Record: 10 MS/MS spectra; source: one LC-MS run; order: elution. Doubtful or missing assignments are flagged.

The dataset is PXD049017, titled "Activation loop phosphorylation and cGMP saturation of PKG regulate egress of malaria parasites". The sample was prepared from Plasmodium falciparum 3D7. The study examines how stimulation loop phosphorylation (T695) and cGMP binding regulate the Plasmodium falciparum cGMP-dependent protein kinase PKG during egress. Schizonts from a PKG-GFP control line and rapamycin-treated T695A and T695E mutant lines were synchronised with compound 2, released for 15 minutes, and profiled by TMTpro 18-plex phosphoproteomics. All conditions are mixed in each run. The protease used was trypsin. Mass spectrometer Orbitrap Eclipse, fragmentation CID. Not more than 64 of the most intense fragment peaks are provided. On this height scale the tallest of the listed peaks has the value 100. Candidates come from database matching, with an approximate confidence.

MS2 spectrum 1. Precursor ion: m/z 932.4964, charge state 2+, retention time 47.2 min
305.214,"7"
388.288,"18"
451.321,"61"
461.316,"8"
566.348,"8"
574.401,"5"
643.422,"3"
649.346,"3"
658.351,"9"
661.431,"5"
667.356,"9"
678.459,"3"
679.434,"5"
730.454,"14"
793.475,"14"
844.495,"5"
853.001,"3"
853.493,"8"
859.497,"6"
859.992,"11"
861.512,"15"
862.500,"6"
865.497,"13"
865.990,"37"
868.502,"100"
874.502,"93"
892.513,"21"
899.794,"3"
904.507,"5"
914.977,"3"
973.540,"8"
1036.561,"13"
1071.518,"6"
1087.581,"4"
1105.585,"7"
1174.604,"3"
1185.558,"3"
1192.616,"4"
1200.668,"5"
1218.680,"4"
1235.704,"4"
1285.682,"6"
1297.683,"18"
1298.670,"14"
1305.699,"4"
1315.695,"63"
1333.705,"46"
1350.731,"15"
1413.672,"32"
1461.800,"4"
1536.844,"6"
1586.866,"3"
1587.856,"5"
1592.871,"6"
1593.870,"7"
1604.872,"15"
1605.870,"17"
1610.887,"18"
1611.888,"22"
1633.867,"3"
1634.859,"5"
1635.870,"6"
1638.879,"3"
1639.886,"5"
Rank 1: [+304.2071]-RISS[+79.9663]NENLDK[+304.2071] [near certain, 99%]
Modified residues: a TMTpro tag on the N-terminus, phosphorylation on S4 and a TMTpro tag on K10
Calculated monoisotopic mass: 1862.9748 Da
Explained intensity: 33%
Bonds covered: 8 of 9
Organism: Plasmodium falciparum
Peak annotations: y1 = 451.32, y2 = 566.35, y3 = 679.43, y4 = 793.48, y6 = 1036.56, b1 = 461.32, b2 = 574.40, b3 = 661.43, b6 = 1071.52, b7 = 1185.56, b9 = 1413.67, y5-H2O = 904.51, y7-H3PO4 = 1105.59, y8-H3PO4 = 1192.62, y9-H3PO4 = 1305.70, b3-H2O = 643.42, b4-H3PO4 = 730.45, b5-H3PO4 = 844.50, b6-H3PO4 = 973.54, b7-H3PO4 = 1087.58, b8-H3PO4 = 1200.67, b9-H3PO4 = 1315.70, b9-H3PO4 2+ = 658.35, intact tag = 305.21

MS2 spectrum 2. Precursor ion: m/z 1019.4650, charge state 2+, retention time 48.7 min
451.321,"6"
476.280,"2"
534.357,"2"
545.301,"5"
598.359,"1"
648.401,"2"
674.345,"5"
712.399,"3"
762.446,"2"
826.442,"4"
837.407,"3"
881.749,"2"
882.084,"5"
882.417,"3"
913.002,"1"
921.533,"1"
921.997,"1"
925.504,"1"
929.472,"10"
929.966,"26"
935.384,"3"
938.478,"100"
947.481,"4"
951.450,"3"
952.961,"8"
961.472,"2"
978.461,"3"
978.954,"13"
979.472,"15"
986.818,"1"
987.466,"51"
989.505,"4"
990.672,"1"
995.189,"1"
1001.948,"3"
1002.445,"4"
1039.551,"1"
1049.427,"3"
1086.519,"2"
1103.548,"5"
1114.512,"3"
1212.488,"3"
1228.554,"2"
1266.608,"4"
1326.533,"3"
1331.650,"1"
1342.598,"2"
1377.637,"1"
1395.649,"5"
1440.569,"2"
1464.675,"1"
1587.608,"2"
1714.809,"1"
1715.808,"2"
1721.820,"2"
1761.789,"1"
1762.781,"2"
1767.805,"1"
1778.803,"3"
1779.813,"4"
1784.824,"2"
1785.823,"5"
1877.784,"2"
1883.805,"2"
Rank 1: [+304.2071]-GNS[+79.9663]EYNYNNM[+15.9949]K[+304.2071] [near certain, 99%]
Modified residues: a TMTpro tag on the N-terminus, phosphorylation on S3, oxidation on M10 and a TMTpro tag on K11
Calculated monoisotopic mass: 2036.9160 Da
Explained intensity: 37%
Bonds covered: 9 of 10
Organism: Plasmodium falciparum
Peak annotations: y1 = 451.32, y2 = 598.36, y3 = 712.40, y4 = 826.44, y5 = 989.51, y6 = 1103.55, y7 = 1266.61, y8 = 1395.65, b2 = 476.28, b5 = 935.38, b6 = 1049.43, b7 = 1212.49, b8 = 1326.53, b9 = 1440.57, b10 = 1587.61, y2-CH4SO = 534.36, y3-CH4SO = 648.40, y4-CH4SO = 762.45, y5-CH4SO = 925.50, y6-CH4SO = 1039.55, y6-NH3 = 1086.52, y8-CH4SO = 1331.65, y8-H2O = 1377.64, y9-H3PO4 = 1464.68, b3-H3PO4 = 545.30, b4-H3PO4 = 674.35, b5-H3PO4 = 837.41, b6-H3PO4 = 951.45, b7-H3PO4 = 1114.51, b8-H3PO4 = 1228.55, b9-H3PO4 = 1342.60, parent-CH4SO 2+ = 987.47

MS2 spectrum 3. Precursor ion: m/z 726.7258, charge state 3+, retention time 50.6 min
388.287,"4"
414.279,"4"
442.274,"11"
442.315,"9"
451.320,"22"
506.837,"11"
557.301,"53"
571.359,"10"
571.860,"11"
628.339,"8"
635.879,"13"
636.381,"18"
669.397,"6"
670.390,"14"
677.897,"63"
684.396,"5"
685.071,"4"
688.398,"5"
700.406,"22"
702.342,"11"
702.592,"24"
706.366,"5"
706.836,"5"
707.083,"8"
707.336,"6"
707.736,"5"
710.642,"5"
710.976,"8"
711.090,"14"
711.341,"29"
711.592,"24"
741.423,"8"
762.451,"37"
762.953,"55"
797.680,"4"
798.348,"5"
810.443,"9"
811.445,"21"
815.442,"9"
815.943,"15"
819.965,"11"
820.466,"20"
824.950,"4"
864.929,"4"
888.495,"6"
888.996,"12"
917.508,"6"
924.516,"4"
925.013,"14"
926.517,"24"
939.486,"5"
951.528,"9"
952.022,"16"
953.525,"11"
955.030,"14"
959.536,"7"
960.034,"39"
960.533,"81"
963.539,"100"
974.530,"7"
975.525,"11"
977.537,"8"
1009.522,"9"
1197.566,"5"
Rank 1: [+304.2071]-HDALS[+79.9663]EEEK[+304.2071]K[+304.2071] [near certain, 99%]
Modified residues: a TMTpro tag on the N-terminus, phosphorylation on S5, a TMTpro tag on K9 and a TMTpro tag on K10
Calculated monoisotopic mass: 2177.1551 Da
Explained intensity: 37%
Bonds covered: 9 of 9
Organism: Plasmodium falciparum
Peak annotations: y1 = 451.32, y2 2+ = 442.32, y3 2+ = 506.84, y4 2+ = 571.36, y5 2+ = 635.88, y8 2+ = 811.45, b1 = 442.27, b2 = 557.30, b3 = 628.34, b4 = 741.42, y6-H3PO4 2+ = 670.39, y8-H3PO4 2+ = 762.45, y9-H3PO4 2+ = 819.97, b5-H3PO4 = 810.44, b6-H3PO4 = 939.49, b8-H3PO4 = 1197.57, b9-H3PO4 2+ = 815.44, a1 = 414.28, y4 2+ isotope = 571.86, y5 2+ isotope = 636.38, y8-H3PO4 2+ isotope = 762.95, b9-H3PO4 2+ isotope = 815.94, y9-H3PO4 2+ isotope = 820.47

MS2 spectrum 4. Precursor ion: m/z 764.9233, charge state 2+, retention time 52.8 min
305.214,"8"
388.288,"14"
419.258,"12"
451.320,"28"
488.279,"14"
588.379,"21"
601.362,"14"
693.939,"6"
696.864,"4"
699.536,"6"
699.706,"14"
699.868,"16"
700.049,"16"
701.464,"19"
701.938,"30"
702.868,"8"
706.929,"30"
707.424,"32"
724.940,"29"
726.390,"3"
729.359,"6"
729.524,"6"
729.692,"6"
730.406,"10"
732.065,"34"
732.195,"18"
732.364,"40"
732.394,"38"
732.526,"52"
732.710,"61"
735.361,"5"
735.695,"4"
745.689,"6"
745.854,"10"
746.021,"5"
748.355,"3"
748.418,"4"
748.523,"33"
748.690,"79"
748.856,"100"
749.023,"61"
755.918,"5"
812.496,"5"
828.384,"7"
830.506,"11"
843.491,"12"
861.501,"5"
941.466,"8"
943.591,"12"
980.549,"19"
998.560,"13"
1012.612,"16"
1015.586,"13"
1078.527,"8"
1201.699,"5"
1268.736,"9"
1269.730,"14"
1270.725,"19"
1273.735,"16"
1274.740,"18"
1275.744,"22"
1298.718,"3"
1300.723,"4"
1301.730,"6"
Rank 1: [+304.2071]-NS[+79.9663]IELHK[+304.2071] [near certain, 98%]
Modified residues: a TMTpro tag on the N-terminus, phosphorylation on S2 and a TMTpro tag on K7
Calculated monoisotopic mass: 1527.8307 Da
Explained intensity: 20%
Bonds covered: 6 of 6
Peak annotations: y1 = 451.32, y2 = 588.38, y3 = 701.46, y4 = 830.51, y5 = 943.59, b1 = 419.26, b4 = 828.38, b5 = 941.47, b6 = 1078.53, y4-H2O = 812.50, y6-H3PO4 = 1012.61, b2-H3PO4 = 488.28, b3-H3PO4 = 601.36, b4-H3PO4 = 730.41, b5-H3PO4 = 843.49, b6-H3PO4 = 980.55, parent-H2O 2+ = 755.92, intact tag = 305.21

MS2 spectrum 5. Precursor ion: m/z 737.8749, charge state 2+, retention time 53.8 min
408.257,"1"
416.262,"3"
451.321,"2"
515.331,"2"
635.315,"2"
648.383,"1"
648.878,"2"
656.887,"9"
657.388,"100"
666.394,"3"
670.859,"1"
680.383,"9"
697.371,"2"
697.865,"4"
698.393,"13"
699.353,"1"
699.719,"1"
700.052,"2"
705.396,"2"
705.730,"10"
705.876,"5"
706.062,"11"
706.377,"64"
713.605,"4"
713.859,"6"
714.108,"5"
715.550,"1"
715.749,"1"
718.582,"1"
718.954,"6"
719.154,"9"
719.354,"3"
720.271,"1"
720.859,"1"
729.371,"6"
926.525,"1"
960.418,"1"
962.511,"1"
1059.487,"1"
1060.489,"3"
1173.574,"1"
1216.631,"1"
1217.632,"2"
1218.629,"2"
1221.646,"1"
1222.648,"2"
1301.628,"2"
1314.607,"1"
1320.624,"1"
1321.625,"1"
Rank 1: [+304.2071]-M[+15.9949]NS[+79.9663]NLVLQR [very likely, 90%]
Modified residues: a TMTpro tag on the N-terminus, oxidation on M1 and phosphorylation on S3
Calculated monoisotopic mass: 1473.7336 Da
Explained intensity: 6%
Bonds covered: 2 of 8
Organism: Plasmodium falciparum
Peak annotations: y3 = 416.26, y4 = 515.33, b5 = 960.42, b6 = 1059.49, b3-H3PO4 = 635.32, parent-CH4SO 2+ = 705.88, parent-NH3 2+ = 729.37

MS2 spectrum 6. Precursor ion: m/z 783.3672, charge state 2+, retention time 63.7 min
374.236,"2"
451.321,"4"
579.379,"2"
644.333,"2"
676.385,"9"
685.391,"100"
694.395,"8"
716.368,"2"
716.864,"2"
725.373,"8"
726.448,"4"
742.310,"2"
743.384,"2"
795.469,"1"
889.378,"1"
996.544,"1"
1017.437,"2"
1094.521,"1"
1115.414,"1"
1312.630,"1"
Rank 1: [+304.2071]-S[+79.9663]SNS[+79.9663]FQK[+304.2071] [likely, 75%] or [+304.2071]-S[+79.9663]S[+79.9663]NSFQK[+304.2071] [long shot, 10%]
Organism: Plasmodium falciparum
Peak annotations (best match): y1 = 451.32, y2 = 579.38, y3 = 726.45, y6 = 1094.52, b6 = 1115.41, y4-H3PO4 = 795.47, y6-H3PO4 = 996.54, b4-H3PO4 = 742.31, b5-H3PO4 = 889.38, b6-H3PO4 = 1017.44

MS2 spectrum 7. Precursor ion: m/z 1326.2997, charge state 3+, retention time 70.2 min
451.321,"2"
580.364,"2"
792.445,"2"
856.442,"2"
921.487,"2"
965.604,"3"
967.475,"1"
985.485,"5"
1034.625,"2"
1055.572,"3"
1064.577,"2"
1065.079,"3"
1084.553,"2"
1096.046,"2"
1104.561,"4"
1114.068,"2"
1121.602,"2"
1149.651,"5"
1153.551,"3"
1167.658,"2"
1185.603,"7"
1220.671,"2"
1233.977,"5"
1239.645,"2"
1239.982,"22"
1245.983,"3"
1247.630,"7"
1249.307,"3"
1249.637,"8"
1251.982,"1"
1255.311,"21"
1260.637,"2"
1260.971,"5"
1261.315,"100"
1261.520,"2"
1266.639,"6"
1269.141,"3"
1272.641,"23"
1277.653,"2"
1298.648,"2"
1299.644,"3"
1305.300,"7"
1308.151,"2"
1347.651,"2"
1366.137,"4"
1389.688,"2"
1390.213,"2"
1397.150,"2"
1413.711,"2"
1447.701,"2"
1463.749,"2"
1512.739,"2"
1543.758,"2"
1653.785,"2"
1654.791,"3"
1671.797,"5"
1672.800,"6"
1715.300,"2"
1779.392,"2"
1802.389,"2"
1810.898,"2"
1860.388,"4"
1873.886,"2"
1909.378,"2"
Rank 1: [+304.2071]-NK[+304.2071]NS[+79.9663]DK[+304.2071]S[+79.9663]ETNDEEEVTVEM[+15.9949]EEK[+304.2071] [likely, 70%] or [+304.2071]-NK[+304.2071]NS[+79.9663]DK[+304.2071]SET[+79.9663]NDEEEVTVEM[+15.9949]EEK[+304.2071] [long shot, 20%] or [+304.2071]-NK[+304.2071]NSDK[+304.2071]S[+79.9663]ET[+79.9663]NDEEEVTVEM[+15.9949]EEK[+304.2071] [long shot, 5%]
Organism: Plasmodium falciparum
Peak annotations (best match): y1 = 451.32, y2 = 580.36, y4 = 856.44, y5 = 985.49, y6 = 1084.55, y7 = 1185.60, y9 = 1413.71, y11 = 1671.80, b3 = 965.60, b5 = 1247.63, b10 2+ = 1096.05, b11 2+ = 1153.55, y4-CH4SO = 792.45, y5-CH4SO = 921.49, y5-H2O = 967.48, y7-CH4SO = 1121.60, y8-CH4SO = 1220.67, y11-H2O = 1653.79, b4-H3PO4 = 1034.63, b5-H3PO4 = 1149.65, b11-H3PO4 2+ = 1104.56, b15-H3PO4 2+ = 1347.65, y11-H2O isotope = 1654.79, y11 isotope = 1672.80

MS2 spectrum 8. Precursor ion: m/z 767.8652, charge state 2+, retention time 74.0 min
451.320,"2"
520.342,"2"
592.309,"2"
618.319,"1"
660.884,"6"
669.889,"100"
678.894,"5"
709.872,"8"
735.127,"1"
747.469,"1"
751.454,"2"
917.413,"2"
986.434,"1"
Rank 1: [+304.2071]-S[+79.9663]MSNIS[+79.9663]K[+304.2071] [toss-up, 45%] or [+304.2071]-SMS[+79.9663]NIS[+79.9663]K[+304.2071] [toss-up, 45%]
Organism: Plasmodium falciparum
Peak annotations (best match): y1 = 451.32, y2 = 618.32, b5 = 917.41, y2-H3PO4 = 520.34, y4-H3PO4 = 747.47, b3-H3PO4 = 592.31, b6-H3PO4 = 986.43

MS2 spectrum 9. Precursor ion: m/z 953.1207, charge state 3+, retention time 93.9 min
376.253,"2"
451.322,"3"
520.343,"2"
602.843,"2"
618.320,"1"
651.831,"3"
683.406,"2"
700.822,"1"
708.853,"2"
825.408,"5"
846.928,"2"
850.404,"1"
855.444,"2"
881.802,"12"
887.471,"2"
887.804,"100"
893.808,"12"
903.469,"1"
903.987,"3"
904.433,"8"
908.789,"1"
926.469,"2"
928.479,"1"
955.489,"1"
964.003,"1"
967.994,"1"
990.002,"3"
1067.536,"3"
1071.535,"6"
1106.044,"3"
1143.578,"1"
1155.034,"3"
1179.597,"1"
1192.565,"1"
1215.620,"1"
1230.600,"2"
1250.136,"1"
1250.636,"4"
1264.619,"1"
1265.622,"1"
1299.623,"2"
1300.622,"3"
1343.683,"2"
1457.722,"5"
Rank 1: [+304.2071]-AYGNDELYLNPAQRS[+79.9663]YS[+79.9663]K[+304.2071] [near certain, 98%]
Modified residues: a TMTpro tag on the N-terminus, phosphorylation on S15, phosphorylation on S17 and a TMTpro tag on K18
Calculated monoisotopic mass: 2856.3382 Da
Explained intensity: 24%
Bonds covered: 9 of 17
Organism: Plasmodium falciparum
Peak annotations: y1 = 451.32, y2 = 618.32, y8 2+ = 700.82, b1 = 376.25, b5 = 825.41, b7 = 1067.54, b8 = 1230.60, b9 = 1343.68, b10 = 1457.72, b14 2+ = 955.49, y2-H3PO4 = 520.34, y3-H3PO4 = 683.41, y4-H3PO4 = 850.40, y8-H3PO4 2+ = 651.83, y9-H3PO4 2+ = 708.85, y11-H3PO4 2+ = 846.93, y12-H3PO4 2+ = 903.47, y13-H3PO4 2+ = 967.99, y17-H3PO4 2+ = 1192.57, b15-H3PO4 2+ = 990.00, b16-H3PO4 2+ = 1071.54, b17-H3PO4 2+ = 1155.03

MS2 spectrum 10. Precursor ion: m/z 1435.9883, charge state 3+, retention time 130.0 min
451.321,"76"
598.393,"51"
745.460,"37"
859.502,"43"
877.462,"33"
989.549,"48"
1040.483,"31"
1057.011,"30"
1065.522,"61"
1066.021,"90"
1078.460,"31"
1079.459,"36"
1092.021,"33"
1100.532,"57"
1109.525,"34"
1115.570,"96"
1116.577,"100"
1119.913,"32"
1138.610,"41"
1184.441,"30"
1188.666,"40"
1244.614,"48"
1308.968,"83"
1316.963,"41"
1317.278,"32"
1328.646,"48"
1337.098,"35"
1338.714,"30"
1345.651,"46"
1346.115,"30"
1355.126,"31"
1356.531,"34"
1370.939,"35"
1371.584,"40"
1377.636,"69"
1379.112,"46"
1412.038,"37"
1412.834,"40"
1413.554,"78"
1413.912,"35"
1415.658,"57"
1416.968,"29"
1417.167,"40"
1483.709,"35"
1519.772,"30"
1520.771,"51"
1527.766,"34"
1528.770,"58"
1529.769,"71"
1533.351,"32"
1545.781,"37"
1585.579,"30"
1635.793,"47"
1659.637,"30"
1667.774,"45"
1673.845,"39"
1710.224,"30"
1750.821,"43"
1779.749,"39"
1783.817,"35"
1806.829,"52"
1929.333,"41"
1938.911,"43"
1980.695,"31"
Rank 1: [+304.2071]-NTHTELDETSIQNNLDS[+79.9663]PYDDDSESLENFFK[+304.2071] [likely, 80%] or [+304.2071]-NTHTELDETSIQNNLDSPYDDDS[+79.9663]ESLENFFK[+304.2071] [long shot, 5%]
Organism: Plasmodium falciparum
Peak annotations (best match): y1 = 451.32, y2 = 598.39, y3 = 745.46, y4 = 859.50, y7 = 1188.67, y10 = 1519.77, b7 = 1115.57, b8 = 1244.61, b9 = 1345.65, b11 = 1545.78, b12 = 1673.85, b16 2+ = 1065.52, b9-NH3 = 1328.65, b10-NH3 = 1415.66, b11-H2O = 1527.77, b11-NH3 = 1528.77, b16-NH3 2+ = 1057.01, b16 2+ isotope = 1066.02, b7 isotope = 1116.58, y10 isotope = 1520.77, b11-NH3 isotope = 1529.77